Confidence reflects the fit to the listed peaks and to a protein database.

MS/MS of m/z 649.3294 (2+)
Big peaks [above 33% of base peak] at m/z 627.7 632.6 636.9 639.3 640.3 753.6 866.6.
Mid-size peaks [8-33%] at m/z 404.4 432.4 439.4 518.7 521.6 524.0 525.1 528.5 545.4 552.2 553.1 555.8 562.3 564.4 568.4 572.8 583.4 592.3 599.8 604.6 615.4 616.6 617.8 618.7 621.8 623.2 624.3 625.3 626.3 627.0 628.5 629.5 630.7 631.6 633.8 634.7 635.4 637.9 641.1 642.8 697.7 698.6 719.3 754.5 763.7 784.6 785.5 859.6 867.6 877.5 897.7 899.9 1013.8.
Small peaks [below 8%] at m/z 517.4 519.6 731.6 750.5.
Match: VANFINAETYR - 0.99
PTMs: none; Molecular formula: C58H88N16O18; Theoretical neutral mass: 1296.6463 Da; Precursor mass error: -1.5 ppm; Bond coverage: 6 of 10; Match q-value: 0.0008; Order not shown by the fragments: V1-N3, T9-R11
Ion assignments:
404.4	a4
432.4	b4
439.4	y3
517.4	a5
528.5	b5-NH3
545.4	b5
568.4	y4
639.3	y5
753.6	y6
754.5	y6 iso1
859.6	b8
866.6	y7
867.6	y7 iso1
1013.8	y8

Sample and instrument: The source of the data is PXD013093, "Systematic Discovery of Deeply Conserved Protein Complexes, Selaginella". In terms of species, the sample is from Selaginella moellendorffii. Conditions of this sample: run type: fraction series; material: green tissue; extract: native protein extract, size exclusion chromatography; fraction: SEC fraction 04. Digestion protease: trypsin. MS instrument: Orbitrap Fusion Lumos. Fragments were measured at unit resolution, so match them within 0.5 m/z.